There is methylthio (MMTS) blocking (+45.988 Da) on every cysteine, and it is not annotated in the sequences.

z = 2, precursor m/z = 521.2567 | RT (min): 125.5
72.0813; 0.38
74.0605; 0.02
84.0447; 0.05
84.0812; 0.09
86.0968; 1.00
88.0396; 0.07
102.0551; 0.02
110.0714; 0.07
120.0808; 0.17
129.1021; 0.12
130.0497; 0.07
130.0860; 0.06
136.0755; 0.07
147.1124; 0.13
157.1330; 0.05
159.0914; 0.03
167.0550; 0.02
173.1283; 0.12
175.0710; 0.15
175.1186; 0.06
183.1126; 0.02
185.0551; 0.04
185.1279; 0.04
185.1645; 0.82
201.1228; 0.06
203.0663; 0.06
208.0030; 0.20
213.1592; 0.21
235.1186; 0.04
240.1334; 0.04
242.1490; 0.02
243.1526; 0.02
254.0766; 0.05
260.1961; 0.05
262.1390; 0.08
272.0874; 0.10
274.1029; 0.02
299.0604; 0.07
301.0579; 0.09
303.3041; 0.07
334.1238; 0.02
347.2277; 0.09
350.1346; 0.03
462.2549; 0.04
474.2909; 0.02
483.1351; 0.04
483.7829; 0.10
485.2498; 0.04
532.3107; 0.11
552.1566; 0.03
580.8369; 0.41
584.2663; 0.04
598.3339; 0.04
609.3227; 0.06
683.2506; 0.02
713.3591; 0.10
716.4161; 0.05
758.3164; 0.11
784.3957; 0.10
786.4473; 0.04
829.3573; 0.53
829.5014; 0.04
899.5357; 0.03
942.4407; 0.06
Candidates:
1. VIACFDSLK [almost certain, 99%]
Modified residues: only the fixed ones
Theoretical neutral mass: 1040.5035 Da
Share of listed intensity explained: 66%
Bond coverage: 8 of 8
Precursor neutral mass: 1040.499 Da
Peaks accounted for:
72.08: V immonium
84.08: K-NH3 immonium
86.10: L/I immonium
88.04: D immonium
120.08: F immonium
129.10: y1-H2O+
130.09: y1-NH3+
147.11: y1+
157.13: internal IA-CO
173.13: internal SL-CO
175.07: internal DS-CO
183.11: internal SL-H2O
185.06: internal DS-H2O
185.13: internal IA
185.16: a2+
201.12: internal SL
203.07: internal DS
213.16: b2+
260.20: y2+
334.12: internal IAC
347.23: y3+
350.13: internal FDS
462.25: y4+
483.14: internal ACFD
609.32: y5+
758.32: y6+
829.36: y7+
942.44: y8+

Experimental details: In terms of species, the sample is from Mus musculus. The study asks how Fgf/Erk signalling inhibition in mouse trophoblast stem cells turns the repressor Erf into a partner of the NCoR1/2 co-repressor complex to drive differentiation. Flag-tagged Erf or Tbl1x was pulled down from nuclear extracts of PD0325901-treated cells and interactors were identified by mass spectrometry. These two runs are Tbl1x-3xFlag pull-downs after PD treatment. Sample details: strain: TSGFP trophoblast stem cell line; material: trophoblast stem cells; genotype: Tbl1x-3xFlag overexpression; treatment: PD0325901; dose: 3 µM; extract: anti-FLAG co-immunoprecipitation of nuclear extract, on-bead digest; method: Q Exactive HF. Digestion was done with trypsin. Fragmentation method: HCD.